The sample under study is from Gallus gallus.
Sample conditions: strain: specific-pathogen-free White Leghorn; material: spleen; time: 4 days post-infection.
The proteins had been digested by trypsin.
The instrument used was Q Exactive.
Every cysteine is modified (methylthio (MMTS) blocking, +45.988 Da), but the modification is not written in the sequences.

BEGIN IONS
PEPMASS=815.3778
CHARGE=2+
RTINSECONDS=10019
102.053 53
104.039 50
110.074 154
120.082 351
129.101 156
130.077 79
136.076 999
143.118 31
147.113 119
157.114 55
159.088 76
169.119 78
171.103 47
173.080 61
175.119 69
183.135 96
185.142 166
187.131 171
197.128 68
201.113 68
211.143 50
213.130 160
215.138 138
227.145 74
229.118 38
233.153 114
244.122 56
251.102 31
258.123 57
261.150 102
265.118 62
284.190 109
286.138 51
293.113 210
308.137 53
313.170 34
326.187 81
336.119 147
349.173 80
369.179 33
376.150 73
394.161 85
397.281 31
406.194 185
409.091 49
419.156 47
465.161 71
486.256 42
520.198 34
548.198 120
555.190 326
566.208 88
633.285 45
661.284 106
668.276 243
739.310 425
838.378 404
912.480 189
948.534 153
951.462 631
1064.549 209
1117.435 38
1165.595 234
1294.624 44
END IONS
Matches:
  GDYETILVALCGSDK: 99%
Mods: only the fixed ones | Chemical formula: C69H112N16O25S2 | Calculated monoisotopic mass: 1628.7426 Da | Bonds covered: 11 of 14 | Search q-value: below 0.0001 | Residues whose order the peaks leave open: G1-Y3, S13-D14
Fragment annotation: 136.08 is imm Y, 951.46 is y9, 739.31 is y7, 838.38 is y8, 555.19 is y5, 668.28 is y6, 1165.60 is y11, 293.11 is int. YE, 1064.55 is y10, 406.19 is y4, 129.10 is y1-H2O, 336.12 is b3, 215.14 is int. TI, 548.20 is b5-H2O, 147.11 is y1, 661.28 is b6-H2O, 566.21 is b5, 394.16 is int. YET, 349.17 is y3, 376.15 is int. YET-H2O, 465.16 is b4, 197.13 is int. TI-H2O, 265.12 is int. YE-CO, 102.05 is imm E, 397.28 is int. ILVA